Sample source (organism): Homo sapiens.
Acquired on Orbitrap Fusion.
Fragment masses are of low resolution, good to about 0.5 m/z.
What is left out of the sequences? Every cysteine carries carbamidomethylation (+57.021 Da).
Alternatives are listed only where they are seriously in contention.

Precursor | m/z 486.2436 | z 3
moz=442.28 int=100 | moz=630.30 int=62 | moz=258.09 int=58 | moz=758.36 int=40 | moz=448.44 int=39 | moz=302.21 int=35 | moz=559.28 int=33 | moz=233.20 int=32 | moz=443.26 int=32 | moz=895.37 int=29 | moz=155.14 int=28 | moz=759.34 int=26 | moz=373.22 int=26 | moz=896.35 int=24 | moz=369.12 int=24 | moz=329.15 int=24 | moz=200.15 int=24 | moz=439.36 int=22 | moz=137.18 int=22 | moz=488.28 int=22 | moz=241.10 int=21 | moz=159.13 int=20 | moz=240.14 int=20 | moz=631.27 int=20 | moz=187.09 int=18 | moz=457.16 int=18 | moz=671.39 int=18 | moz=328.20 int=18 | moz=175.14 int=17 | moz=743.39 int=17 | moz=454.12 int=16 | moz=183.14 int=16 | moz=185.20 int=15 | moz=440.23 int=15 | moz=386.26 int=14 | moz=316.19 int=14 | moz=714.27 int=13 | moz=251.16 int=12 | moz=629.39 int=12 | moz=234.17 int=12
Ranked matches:
  AQQEQELAADAFK[Label:13C(6)15N(2)] (0.99)
Formula: C56[13C]6H97N15[15N]2O23; Theoretical neutral mass: 1455.7085 Da; Protein: Glucosidase 2 subunit beta (PRKCSH, P14314); Organism: Homo sapiens; Stretches of unproven order: A1-Q2, Q5-E6
Peak assignments: y1-H2O at 137.18, y1 at 155.14, b2-NH3 at 183.14, y3++ at 187.09, b2 at 200.15, y2 at 302.21, b3 at 328.20, y3 at 373.22, b4 at 457.16, y4 at 488.28, y5 at 559.28, y11++ at 629.39, y6 at 630.30, y6 isotope at 631.27, b6 at 714.27, y7 at 743.39